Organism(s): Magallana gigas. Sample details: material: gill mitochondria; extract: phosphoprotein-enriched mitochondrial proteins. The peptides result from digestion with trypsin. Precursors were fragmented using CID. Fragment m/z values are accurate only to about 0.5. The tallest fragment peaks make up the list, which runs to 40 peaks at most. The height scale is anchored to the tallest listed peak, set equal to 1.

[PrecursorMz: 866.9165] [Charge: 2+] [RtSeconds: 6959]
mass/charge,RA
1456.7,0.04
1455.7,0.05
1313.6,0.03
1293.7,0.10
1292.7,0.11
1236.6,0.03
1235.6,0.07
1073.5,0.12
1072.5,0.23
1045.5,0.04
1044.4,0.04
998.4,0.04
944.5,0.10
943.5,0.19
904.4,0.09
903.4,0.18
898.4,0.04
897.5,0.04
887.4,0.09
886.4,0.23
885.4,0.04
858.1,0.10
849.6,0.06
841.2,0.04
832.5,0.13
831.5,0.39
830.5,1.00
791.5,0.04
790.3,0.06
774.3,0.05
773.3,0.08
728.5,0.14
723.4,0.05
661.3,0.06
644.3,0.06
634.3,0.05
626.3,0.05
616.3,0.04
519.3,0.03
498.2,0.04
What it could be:
#1 YNYGYEIPVDVLC[Carbamidomethyl]K (prob. 99%)
Calculated mass: 1731.8178 Da; Error: +0.4 ppm; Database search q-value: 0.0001; Precursor neutral mass: 1731.818 Da; Order not fixed by the main ion series: Y1-N2, P8-V9, L12-K14
Explained peaks:
  498.2 b4
  519.3 y4
  616.3 y5-H2O
  634.3 y5
  644.3 b5-NH3
  661.3 b5
  728.5 y12(2+)
  773.3 b6-NH3
  774.3 b6-NH3 iso1
  790.3 b6
  830.5 y7
  831.5 y7 iso1
  858.1 precursor-H2O(2+)
  885.4 b7-H2O
  886.4 b7-NH3
  887.4 b7-NH3 iso1
  903.4 b7
  904.4 b7 iso1
  943.5 y8
  944.5 y8 iso1
  1072.5 y9
  1073.5 y9 iso1
  1235.6 y10
  1236.6 y10 iso1
  1292.7 y11
  1293.7 y11 iso1
  1313.6 b11
  1455.7 y12
  1456.7 y12 iso1